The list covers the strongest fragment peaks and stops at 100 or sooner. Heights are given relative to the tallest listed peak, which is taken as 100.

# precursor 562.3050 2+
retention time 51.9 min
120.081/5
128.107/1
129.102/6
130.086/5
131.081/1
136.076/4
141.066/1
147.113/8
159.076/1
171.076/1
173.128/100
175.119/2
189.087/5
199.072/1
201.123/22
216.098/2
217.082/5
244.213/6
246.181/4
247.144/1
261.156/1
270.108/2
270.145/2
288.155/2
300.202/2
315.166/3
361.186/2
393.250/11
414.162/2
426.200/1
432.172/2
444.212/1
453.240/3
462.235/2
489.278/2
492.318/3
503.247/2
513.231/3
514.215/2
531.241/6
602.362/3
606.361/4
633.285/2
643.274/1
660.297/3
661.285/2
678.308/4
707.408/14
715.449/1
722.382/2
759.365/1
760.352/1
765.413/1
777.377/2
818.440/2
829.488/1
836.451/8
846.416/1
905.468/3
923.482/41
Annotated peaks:
173.13 → a(2)
923.48 → y(8)
201.12 → b(2)
707.41 → y(6)
393.25 → y(3)
836.45 → y(7)
147.11 → y(1)
129.10 → y(1)-H2O
189.09 → int SE-CO
130.09 → y(1)-NH3
120.08 → immonium F
217.08 → int SE
246.18 → y(2)
606.36 → y(5)
905.47 → y(8)-H2O
453.24 → y(8)-H2O++
315.17 → int TNV
492.32 → y(4)
432.17 → int SETN
288.16 → b(3)
216.10 → int TN
462.24 → int TNVF
270.15 → b(3)-H2O
818.44 → y(7)-H2O
361.19 → int NVF
444.21 → int ETNV
247.14 → int VF
199.07 → int SE-H2O
Putative peptide: SLSETNVFVK
Conf.: 0.99
Lower-ranked matches: none
Theoretical neutral mass: 1122.5921 Da
Share of listed intensity explained: 80%
Bond coverage: 8 of 9
Taxon: Entamoeba histolytica

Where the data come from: The specimen is from Entamoeba histolytica HM-1:IMSS. The sample: strain: HM-1:IMSS; material: trophozoites; genotype: HA-EhRacM overexpression; treatment: DSP crosslinking; medium: BIS medium; extract: anti-HA co-immunoprecipitation eluate. Protein digestion was performed with trypsin. The instrument used was Orbitrap Fusion Lumos.